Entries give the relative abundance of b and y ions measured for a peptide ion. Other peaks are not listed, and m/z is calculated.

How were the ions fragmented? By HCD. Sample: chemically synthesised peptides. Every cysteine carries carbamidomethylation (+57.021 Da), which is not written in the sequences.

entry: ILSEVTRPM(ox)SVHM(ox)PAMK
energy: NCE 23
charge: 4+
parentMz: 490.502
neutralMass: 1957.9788
mz: [147.113,227.175,365.672,473.230,506.253,542.318,549.267,578.277,580.767,615.972,658.817,709.341,730.337,758.875,823.397,866.913]
intensity: [0.020,0.121,0.016,0.020,0.029,0.004,0.057,1.000,0.005,0.297,0.006,0.030,0.017,0.051,0.026,0.018]
ann: ["y1","b2","y6++","y12+++","y13+++","b5","y14+++","y15+++","y10++","y16+++","y11++","y12++","y6","y13++","y14++","y15++"]

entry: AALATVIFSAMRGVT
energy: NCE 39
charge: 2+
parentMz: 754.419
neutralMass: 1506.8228
mz: [120.066,143.081,256.166,327.203,428.250,432.257,527.319,540.797,563.297,634.334,721.366,868.435,981.519,1080.587,1181.635,1252.672]
intensity: [0.506,0.409,1.000,0.194,0.085,0.206,0.095,0.062,0.126,0.188,0.667,0.837,0.872,0.323,0.340,0.192]
ann: ["y1","b2","b3","b4","b5","y4","b6","y10++","y5","y6","y7","y8","y9","y10","y11","y12"]

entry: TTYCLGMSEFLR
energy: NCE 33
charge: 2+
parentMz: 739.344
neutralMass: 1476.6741
mz: [175.119,203.103,288.203,366.166,435.271,526.197,556.765,564.314,638.297,639.281,651.346,782.387,839.408,952.492,1112.523,1275.586,1376.634]
intensity: [0.069,0.161,0.031,0.035,0.082,0.050,0.030,0.046,0.012,0.006,0.218,0.150,1.000,0.552,0.434,0.241,0.006]
ann: ["y1","b2","y2","b3","y3","b4","y9++","y4","y10++","b5","y5","y6","y7","y8","y9","y10","y11"]

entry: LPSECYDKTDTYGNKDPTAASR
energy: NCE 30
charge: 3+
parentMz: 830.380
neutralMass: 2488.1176
mz: [175.119,211.144,298.176,333.188,427.219,480.249,505.273,508.760,590.291,602.326,640.815,698.329,717.353,748.852,812.900,822.846,845.448,865.340,870.413,886.893,944.407,951.945,959.490,1016.512,1031.960,1096.482,1139.998,1179.575,1188.524,1209.509,1280.623,1310.557]
intensity: [0.049,0.137,0.055,0.035,0.035,0.043,0.027,0.060,0.088,1.000,0.158,0.097,0.351,0.051,0.178,0.036,0.055,0.059,0.073,0.083,0.206,0.157,0.062,0.170,0.166,0.091,0.395,0.040,0.045,0.079,0.030,0.034]
ann: ["y1","b2","b3","y3","b4","y9++","y5","y10++","y11++","y6","y12++","y13++","y7","y14++","y15++","b14++","y8","b7","y16++","b15++","b16++","y17++","y9","y10","y18++","y19++","y20++","y11","y21++","b10","y12","b11"]

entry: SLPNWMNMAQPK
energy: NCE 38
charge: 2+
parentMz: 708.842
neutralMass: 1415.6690
mz: [147.113,201.123,244.166,372.224,443.261,574.302,608.784,688.345,819.385,1005.464,1119.507,1216.560]
intensity: [0.240,0.111,1.000,0.098,0.185,0.131,0.025,0.387,0.341,0.252,0.164,0.060]
ann: ["y1","b2","y2","y3","y4","y5","y10++","y6","y7","y8","y9","y10"]

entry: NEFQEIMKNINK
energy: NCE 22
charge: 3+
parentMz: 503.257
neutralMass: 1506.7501
mz: [147.113,244.093,244.645,261.156,308.692,374.213,391.161,430.755,488.283,495.276,559.305,567.766,616.378,632.840,648.262,681.330,697.361,747.418,761.346,860.502,989.545]
intensity: [0.017,0.166,0.002,0.012,0.016,0.032,0.021,0.033,0.022,0.102,0.206,0.003,0.008,1.000,0.004,0.002,0.132,0.014,0.004,0.008,0.011]
ann: ["y1","b2","y4++","y2","y5++","y6++","b3","y7++","y4","y8++","y9++","b9++","y5","y10++","b5","b11++","y11++","y6","b6","y7","y8"]

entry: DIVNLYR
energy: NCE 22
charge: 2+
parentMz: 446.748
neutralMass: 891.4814
mz: [175.119,229.118,328.187,332.692,338.182,389.235,442.230,451.266,555.314,565.309,664.378]
intensity: [0.040,0.444,0.073,0.113,0.072,0.007,0.028,0.099,0.020,0.535,1.000]
ann: ["y1","b2","b3","y5++","y2","y6++","b4","y3","b5","y4","y5"]

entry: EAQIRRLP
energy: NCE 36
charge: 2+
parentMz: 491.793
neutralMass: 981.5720
mz: [116.071,201.087,229.155,329.146,377.720,385.256,427.272]
intensity: [1.000,0.235,0.372,0.216,0.518,0.371,0.671]
ann: ["y1","b2","y2","b3","b6++","y3","y7++"]

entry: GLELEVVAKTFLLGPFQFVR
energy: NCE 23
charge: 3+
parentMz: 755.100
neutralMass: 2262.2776
mz: [171.113,175.119,300.155,397.221,425.732,482.274,542.282,641.350,650.879,707.421,726.922,740.419,762.440,793.436,811.974,850.457,861.509,926.030,963.541,982.572,1040.599,1187.667,1300.751]
intensity: [0.062,0.193,0.054,0.279,0.262,0.071,0.084,0.217,0.226,0.083,0.084,0.085,0.082,0.557,0.179,1.000,0.224,0.188,0.191,0.099,0.087,0.071,0.190]
ann: ["b2","y1","b3","y6++","y7++","y8++","b5","b6","b12++","b13++","y12++","b7","y13++","y6","y14++","y7","y15++","y16++","y8","y17++","b10","b11","b12"]

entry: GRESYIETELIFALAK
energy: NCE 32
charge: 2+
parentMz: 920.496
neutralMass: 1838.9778
mz: [147.113,214.130,218.150,331.234,343.172,402.271,430.204,468.725,533.246,549.340,589.788,593.268,646.330,662.424,706.352,719.864,755.383,775.508,811.925,835.394,904.550,936.442,1005.598,1065.485,1134.641,1178.569,1247.725,1291.653,1438.721,1497.820,1509.758,1622.842,1693.880]
intensity: [0.460,0.065,0.783,0.470,0.049,0.357,0.036,0.064,0.509,0.397,0.860,0.058,0.528,0.095,0.164,0.196,0.124,0.053,0.018,0.254,0.032,0.090,0.061,0.768,0.067,1.000,0.039,0.755,0.266,0.016,0.515,0.298,0.171]
ann: ["y1","b2","y2","y3","b3","y4","b4","b8++","b9++","y5","b10++","b5","b11++","y6","b6","b12++","b13++","y7","b14++","b7","y8","b8","y9","b9","y10","b10","y11","b11","b12","y13","b13","b14","b15"]

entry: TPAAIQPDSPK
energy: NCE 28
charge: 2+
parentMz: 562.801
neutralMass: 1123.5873
mz: [147.113,199.108,244.166,270.145,331.198,341.182,392.714,428.232,454.266,463.751,512.277,543.277,582.325,671.336,784.420,794.404,855.457,881.436,926.494,1023.547]
intensity: [0.040,0.301,0.136,0.296,0.153,0.354,0.028,0.016,0.168,0.045,1.000,0.489,0.138,0.338,0.421,0.062,0.363,0.041,0.435,0.039]
ann: ["y1","b2","y2","b3","y3","b4","y7++","y8++","b5","y9++","y10++","y5","b6","y6","y7","b8","y8","b9","y9","y10"]

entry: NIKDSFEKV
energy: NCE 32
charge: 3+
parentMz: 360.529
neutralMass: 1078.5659
mz: [118.086,246.181,261.650,375.224,426.727,522.292,558.288,724.351,852.446]
intensity: [0.244,0.937,0.185,1.000,0.192,0.329,0.068,0.322,0.080]
ann: ["y1","y2","y4++","y3","y7++","y4","b5","y6","y7"]

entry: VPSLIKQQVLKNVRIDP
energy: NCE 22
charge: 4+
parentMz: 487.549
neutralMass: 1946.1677
mz: [116.071,197.128,357.201,437.258,477.790,479.956,483.305,500.283,517.651,527.324,555.345,584.356,611.375,616.707,655.383,713.394,719.430]
intensity: [0.060,0.052,0.014,0.010,0.008,0.012,0.146,0.011,0.042,0.007,0.030,0.478,0.190,1.000,0.012,0.016,0.012]
ann: ["y1","b2","y6++","y11+++","y8++","y12+++","b13+++","y4","y13+++","y9++","y14+++","y15+++","b16+++","y16+++","y11++","y6","y12++"]